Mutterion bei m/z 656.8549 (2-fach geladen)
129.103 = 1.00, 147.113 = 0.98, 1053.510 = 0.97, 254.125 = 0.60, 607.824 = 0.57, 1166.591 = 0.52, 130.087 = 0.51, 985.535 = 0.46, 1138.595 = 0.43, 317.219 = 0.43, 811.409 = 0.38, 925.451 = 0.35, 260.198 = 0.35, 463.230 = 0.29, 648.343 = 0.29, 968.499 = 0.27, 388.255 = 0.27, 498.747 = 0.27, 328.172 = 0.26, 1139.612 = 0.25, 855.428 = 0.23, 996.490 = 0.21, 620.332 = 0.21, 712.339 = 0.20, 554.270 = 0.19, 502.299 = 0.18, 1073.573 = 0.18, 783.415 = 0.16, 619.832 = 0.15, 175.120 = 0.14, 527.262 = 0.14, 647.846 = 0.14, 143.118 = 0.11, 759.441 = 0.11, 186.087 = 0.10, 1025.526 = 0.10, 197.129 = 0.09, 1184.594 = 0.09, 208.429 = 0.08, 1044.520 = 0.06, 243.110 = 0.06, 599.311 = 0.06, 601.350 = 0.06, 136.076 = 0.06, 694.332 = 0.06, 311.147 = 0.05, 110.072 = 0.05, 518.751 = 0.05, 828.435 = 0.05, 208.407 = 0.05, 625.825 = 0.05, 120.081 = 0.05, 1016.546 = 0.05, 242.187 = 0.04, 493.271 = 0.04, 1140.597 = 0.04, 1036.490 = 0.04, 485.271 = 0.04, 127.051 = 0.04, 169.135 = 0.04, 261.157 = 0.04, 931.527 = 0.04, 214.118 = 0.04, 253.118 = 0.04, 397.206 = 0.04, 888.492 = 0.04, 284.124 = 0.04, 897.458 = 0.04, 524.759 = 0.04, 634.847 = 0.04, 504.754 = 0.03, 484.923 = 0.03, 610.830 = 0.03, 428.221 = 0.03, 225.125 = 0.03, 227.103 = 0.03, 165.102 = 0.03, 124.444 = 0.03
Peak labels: y(1) +K at 147.11, y(2) +L at 260.20, y(3) +G at 317.22, y(4) +A at 388.26, y(5) +N at 502.30, y(8) +GTV at 759.44, y(10) +PE at 985.54, y(10)++ at 493.27, b(2) +[+57.0215]-NR at 328.17, b(4) +PE at 554.27, b(6) +GT at 712.34, b(7) +V at 811.41, b(8) +N at 925.45, b(8)++ at 463.23, b(9) +A at 996.49, b(9)++ at 498.75, b(10) +G at 1053.51, b(10)++ at 527.26, b(11) +L at 1166.59, y(1)-H2O at 129.10, y(1)-NH3 at 130.09, y(2)-H2O at 242.19, y(5)-NH3 at 485.27, y(10)-NH3 at 968.50, b(2)-NH3 at 311.15, b(6)-H2O at 694.33, b(7)-H2O++ at 397.21, b(10)-NH3 at 1036.49, a(7) at 783.42, a(8) at 897.46, a(11) at 1138.60, p-H2O++ at 647.85, p-NH3++ at 648.34, NA internal at 186.09, VN internal at 214.12, PE internal at 227.10, NAG internal at 243.11, PEG internal at 284.12
Candidate: [+57.0215]-NRPEGTVNAGLK 0.70

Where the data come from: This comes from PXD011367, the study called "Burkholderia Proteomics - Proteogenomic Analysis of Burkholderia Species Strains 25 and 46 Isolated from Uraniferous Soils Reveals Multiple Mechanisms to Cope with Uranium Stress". Organism of origin: Burkholderia sp. H5.7(2011). Recorded for this sample: strain: SRS-46; genome: SAMN08567954; material: cells; treatment: untreated (no uranium); dose: 0 µM uranium; time: 1 day; medium: 4 M medium with 0.04% yeast extract. Digestion of the proteins employed trypsin. Spectrometer: Q Exactive.